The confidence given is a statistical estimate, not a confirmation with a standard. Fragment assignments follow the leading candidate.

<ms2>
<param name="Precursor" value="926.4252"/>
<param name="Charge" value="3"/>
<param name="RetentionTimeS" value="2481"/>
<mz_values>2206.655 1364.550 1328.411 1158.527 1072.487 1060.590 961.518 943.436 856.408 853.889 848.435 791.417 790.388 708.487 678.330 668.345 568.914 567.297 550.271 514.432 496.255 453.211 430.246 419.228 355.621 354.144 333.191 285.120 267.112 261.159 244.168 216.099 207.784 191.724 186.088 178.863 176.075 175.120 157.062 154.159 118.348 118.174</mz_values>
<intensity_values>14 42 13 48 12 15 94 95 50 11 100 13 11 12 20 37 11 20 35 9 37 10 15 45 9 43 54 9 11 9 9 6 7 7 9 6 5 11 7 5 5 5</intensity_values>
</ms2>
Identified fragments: y9 943.44 | y3 333.19 | y8 856.41 | y11 1158.53 | y6 668.35 | y4 496.26 | y5-NH3 550.27 | y5 567.30 | y1 175.12 | b16²⁺ 853.89 | b2 186.09 | internal SQ 216.10
First choice: GQC(cam)VIGLQMGTN(deam)KC(cam)ASQSGMTAYGTR, probability 55%; alternatively GQC(cam)VIGLQ(deam)MGTNKC(cam)ASQSGMTAYGTR, probability 20%; alternatively GQC(cam)VIGLQMGTNKC(cam)ASQ(deam)SGMTAYGTR, probability 5%; alternatively GQ(deam)C(cam)VIGLQMGTNKC(cam)ASQSGMTAYGTR, probability 5%
These differ only in where the modification sits.
Protein's organism: Homo sapiens | Measured neutral mass: 2776.254 Da

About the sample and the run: The sample analysed here came from Homo sapiens. Acquired with HCD fragmentation.